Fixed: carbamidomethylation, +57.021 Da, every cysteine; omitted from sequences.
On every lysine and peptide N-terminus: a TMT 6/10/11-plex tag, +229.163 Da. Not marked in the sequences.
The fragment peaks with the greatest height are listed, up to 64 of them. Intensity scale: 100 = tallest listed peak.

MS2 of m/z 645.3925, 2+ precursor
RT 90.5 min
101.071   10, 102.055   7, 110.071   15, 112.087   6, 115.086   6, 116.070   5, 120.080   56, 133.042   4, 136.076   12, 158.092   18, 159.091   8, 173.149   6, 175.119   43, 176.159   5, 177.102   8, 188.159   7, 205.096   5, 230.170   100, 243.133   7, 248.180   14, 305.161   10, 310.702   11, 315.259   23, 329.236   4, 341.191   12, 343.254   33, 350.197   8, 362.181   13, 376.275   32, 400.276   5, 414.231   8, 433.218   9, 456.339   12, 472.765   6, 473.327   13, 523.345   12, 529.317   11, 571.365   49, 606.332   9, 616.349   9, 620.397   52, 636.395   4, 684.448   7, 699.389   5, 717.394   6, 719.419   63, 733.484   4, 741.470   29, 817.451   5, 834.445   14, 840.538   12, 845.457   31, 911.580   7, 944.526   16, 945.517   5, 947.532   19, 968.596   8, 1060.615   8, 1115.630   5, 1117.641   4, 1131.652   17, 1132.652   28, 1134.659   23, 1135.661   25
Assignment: LIDIGVAGFR
Posterior probability: 0.99
Alternatives: none in contention
Molecular formula: C57[13C]4H101N14[15N]O15; Mass error: -0.1 ppm; Backbone bonds with an ion: 9 of 9
Annotated peaks:
mz,ion
112.087,immonium R-NH3
120.080,immonium F
158.092,y1-NH3
175.119,y1
177.102,internal GF-CO
205.096,internal GF
230.170,whole tag
305.161,y2-NH3
315.259,a1
343.254,b1
362.181,y3-NH3
433.218,y4-NH3
456.339,b2
571.365,b3
606.332,y6
684.448,b4
719.419,y7
741.470,b5
834.445,y8
840.538,b6
911.580,b7
947.532,y9
968.596,b8

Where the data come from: Taxonomy: Bos taurus. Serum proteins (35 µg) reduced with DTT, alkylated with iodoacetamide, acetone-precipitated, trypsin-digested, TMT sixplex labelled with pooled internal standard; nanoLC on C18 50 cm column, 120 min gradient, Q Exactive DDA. The sample: material: serum; time: 12-24 h after calving; mixed groups: retained placenta and physiologic puerperium samples plus pooled internal standard. The peptides come from proteins digested with trypsin. Spectrometer: Q Exactive.